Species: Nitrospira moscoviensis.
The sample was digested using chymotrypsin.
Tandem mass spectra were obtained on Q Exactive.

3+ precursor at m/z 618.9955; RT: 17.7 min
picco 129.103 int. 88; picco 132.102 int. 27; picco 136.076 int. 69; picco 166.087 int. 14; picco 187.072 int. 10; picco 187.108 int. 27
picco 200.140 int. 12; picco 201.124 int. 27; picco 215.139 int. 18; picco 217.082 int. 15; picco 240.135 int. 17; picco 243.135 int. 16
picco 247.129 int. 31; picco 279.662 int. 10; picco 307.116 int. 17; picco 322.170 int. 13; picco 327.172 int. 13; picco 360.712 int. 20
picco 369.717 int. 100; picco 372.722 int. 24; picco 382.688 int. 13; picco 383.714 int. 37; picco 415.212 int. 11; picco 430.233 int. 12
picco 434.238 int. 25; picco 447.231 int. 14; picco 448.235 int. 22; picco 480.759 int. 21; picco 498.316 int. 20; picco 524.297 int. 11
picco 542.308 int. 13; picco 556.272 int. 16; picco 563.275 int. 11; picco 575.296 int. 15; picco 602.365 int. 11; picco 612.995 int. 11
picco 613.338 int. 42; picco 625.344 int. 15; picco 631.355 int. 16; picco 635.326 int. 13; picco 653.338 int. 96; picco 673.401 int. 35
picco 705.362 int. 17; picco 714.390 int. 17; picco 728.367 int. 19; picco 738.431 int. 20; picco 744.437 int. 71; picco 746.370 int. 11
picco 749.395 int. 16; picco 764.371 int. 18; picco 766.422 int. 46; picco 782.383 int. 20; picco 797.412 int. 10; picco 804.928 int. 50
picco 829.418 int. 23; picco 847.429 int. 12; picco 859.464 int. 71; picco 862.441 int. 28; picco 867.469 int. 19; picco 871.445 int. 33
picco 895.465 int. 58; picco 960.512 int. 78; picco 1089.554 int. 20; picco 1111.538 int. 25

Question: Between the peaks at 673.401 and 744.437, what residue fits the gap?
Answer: The gap equals 71.036 and corresponds to alanine (A), which has a residue mass of 71.037.

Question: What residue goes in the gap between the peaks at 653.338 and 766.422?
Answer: The interval measures 113.084 and matches leucine or isoleucine (L/I), residue mass 113.084.

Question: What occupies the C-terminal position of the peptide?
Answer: Leucine or isoleucine [L/I].

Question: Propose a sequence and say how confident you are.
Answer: (pyro)-QKRAGELETDAARAKDL - firm, 99%

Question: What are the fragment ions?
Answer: 653.338: b6; 960.512: y9; 744.437: y7; 859.464: y8; 895.465: b8; 804.928: b15++; 766.422: b7; 383.714: b7++; 673.401: y6; 247.129: y2; 862.441: b16++; 132.102: y1; 1111.538: b10; 372.722: y7++; 448.235: b8++; 480.759: y9++; 738.431: a7; 1089.554: y10; 867.469: a8; 215.139: int. EL-CO; 705.362: b13++; 240.135: b2; 749.395: b7-NH3; 556.272: b10++; 243.135: int. EL; 217.082: int. TD; 625.344: a6; 327.172: b6++; 635.326: b6-H2O; 200.140: int. AK; 430.233: y8++; 612.995: prec-H2O+++; 602.365: y5; 524.297: b5; 187.072: int. GE